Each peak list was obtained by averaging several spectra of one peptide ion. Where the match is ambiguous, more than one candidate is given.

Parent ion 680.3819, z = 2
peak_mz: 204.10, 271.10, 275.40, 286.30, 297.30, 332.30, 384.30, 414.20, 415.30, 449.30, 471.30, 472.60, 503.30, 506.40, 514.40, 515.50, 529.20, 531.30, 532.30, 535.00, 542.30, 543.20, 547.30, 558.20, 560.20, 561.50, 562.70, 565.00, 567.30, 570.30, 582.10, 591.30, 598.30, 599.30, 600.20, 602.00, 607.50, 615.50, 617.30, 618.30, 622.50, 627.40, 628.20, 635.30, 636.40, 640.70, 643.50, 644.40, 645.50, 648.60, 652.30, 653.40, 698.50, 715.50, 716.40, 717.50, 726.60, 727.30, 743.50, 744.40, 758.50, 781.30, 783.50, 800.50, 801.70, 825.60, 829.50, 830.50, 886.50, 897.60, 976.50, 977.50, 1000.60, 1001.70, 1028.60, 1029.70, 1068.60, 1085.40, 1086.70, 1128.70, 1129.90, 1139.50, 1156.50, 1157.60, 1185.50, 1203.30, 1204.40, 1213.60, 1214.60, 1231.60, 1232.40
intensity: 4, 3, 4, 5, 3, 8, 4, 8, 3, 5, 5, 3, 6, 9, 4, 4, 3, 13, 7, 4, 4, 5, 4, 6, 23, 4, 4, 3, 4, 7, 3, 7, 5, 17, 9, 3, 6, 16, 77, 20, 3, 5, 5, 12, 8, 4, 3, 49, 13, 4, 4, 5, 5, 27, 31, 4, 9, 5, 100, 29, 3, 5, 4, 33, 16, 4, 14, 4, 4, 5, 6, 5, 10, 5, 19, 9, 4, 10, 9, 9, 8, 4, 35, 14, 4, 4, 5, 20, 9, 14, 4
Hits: {"RNIFLVGPMGAGK": "near certain"}
Share of listed intensity explained: 66%
Cleavages seen: 10 of 12
Source protein: Shikimate kinase 1 (aroK, P0A6D7)
Residues the ladder does not order: R1-N2, G10-A11
Ion assignments: 204.10 y2; 332.30 y4; 560.20 y6; 617.30 y7; 716.40 y8; 829.50 y9; 976.50 y10; 271.10 b2; 384.30 b3; 531.30 b4; 644.40 b5; 743.50 b6; 800.50 b7; 897.60 b8; 1028.60 b9; 1156.50 b11; 1213.60 b12; 542.30 y6-H2O; 599.30 y7-H2O; 514.40 b4-NH3; 627.40 b5-NH3; 783.50 b7-NH3; 1068.60 b10-NH3; 503.30 a4; 715.50 a6; 1000.60 a9; 618.30 y7 M+1; 645.50 b5 M+1; 717.50 y8 M+1; 744.40 b6 M+1; 830.50 y9 M+1; 977.50 y10 M+1; 1029.70 b9 M+1; 1157.60 b11 M+1; 1214.60 b12 M+1

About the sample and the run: Sample species: Escherichia coli. Fragmentation: CID. The fragment scans are low resolution (about ±0.5 m/z).